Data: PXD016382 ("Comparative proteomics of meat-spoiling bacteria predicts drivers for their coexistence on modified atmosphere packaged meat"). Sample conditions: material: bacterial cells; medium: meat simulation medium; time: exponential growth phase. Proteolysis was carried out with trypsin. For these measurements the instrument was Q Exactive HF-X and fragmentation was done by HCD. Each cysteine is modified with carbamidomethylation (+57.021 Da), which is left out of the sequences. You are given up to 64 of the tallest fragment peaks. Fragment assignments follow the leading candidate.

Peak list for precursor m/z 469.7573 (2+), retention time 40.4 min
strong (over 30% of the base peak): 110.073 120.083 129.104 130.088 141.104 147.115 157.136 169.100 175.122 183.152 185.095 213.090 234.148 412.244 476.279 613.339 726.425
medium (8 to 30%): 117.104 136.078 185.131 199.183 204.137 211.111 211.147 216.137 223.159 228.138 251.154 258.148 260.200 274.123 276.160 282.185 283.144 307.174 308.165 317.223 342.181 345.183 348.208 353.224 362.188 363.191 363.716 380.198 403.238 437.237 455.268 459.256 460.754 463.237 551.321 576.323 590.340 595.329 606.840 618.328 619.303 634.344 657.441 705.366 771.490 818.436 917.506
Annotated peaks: y5+ (613.339), y7++ (412.244), y1-H2O+ (129.104), y2+ (234.148), y1+ (147.115), b2+ (213.090), y1-NH3+ (130.088), imm H (110.073), a2+ (185.095), y4+ (476.279), y6+ (726.425), internal PI-CO (183.152), internal IH (251.154), y5++ (307.174), y3+ (363.191), b6+ (705.366), b4+ (463.237), internal HLE (380.198), internal PI (211.147), y3-H2O+ (345.183), internal HLE-H2O (362.188), y2-H2O+ (216.137), y4-NH3+ (459.256), y6++ (363.716), internal PIHLE (590.340), internal PIH (348.208), b5+ (576.323), y7-H2O++ (403.238), precursor-H2O++ (460.754), internal IH-CO (223.159), y5-H2O+ (595.329), b3-H2O+ (308.165)
Interpretation: DPIHLESK - almost certain
Elemental formula: C41H67N11O14
Calculated mass: 937.4869 Da
Explained intensity: 62%
Bonds covered: 7 of 7
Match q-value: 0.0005
Organism: Brochothrix thermosphacta
Neutral mass: 937.500 Da
Termini: one end was not made by the enzyme
Residues the ladder does not order: none